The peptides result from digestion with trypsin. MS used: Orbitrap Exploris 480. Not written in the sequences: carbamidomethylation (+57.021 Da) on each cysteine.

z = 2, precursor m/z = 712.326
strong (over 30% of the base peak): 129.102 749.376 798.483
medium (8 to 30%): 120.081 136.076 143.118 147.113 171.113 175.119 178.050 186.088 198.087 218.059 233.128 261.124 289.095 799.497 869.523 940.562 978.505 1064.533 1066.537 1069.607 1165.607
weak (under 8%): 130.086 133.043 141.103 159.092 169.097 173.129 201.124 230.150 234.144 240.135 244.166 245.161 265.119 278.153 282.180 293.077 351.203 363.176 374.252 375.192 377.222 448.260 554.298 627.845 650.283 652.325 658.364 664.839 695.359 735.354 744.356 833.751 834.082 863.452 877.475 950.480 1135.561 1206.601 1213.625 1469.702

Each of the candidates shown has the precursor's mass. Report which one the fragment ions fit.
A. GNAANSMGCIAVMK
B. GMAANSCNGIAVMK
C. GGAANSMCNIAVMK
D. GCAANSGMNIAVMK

Candidate D: GCAANSGMNIAVMK. Looking at matched b and y ions, we get 4 for A, 4 for B, 5 for C and 10 for D.

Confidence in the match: 99%
Interpreted peaks:
129.102 → y1-H2O
130.086 → y1-NH3
133.043 → imm C(cam)
147.113 → y1
218.059 → b2
261.124 → y2-NH3
278.153 → y2
289.095 → b3
377.222 → y3
448.260 → y4
658.364 → y6-NH3
863.452 → y8
950.480 → y9
1135.561 → y11
1206.601 → y12